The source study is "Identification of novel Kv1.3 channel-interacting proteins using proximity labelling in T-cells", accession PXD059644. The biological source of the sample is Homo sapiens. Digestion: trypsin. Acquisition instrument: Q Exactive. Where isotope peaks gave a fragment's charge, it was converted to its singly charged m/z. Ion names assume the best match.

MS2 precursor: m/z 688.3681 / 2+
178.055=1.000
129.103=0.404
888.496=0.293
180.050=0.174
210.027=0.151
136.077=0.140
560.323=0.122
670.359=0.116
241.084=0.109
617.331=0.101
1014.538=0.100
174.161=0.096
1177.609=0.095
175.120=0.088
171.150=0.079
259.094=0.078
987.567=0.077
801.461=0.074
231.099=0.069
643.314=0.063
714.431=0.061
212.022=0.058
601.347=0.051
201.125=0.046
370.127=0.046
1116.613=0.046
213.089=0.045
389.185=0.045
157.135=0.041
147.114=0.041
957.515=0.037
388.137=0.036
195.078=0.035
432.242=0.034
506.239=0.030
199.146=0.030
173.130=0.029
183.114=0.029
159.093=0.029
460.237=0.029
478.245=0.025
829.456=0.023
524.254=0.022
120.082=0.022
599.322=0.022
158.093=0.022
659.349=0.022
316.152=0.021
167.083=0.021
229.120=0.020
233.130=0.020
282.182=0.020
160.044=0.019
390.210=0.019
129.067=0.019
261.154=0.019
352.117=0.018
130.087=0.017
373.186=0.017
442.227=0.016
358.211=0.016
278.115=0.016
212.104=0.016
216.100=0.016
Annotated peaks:
888.496,y9
560.323,y5
175.120,y1
987.567,y10
801.461,y8
389.185,b4
158.093,y1-NH3
129.067,b2
212.104,b3-CH4SO
Call: AGM(+15.99)LVSGLAGEKAR
How sure: 0.90
Mods: oxidation on M3
Intensity explained: 16%
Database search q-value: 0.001
Protein: Dynein axonemal heavy chain 2 (DNAH2, Q9P225)
Residues: 3279-3292
Precursor neutral mass: 1374.722 Da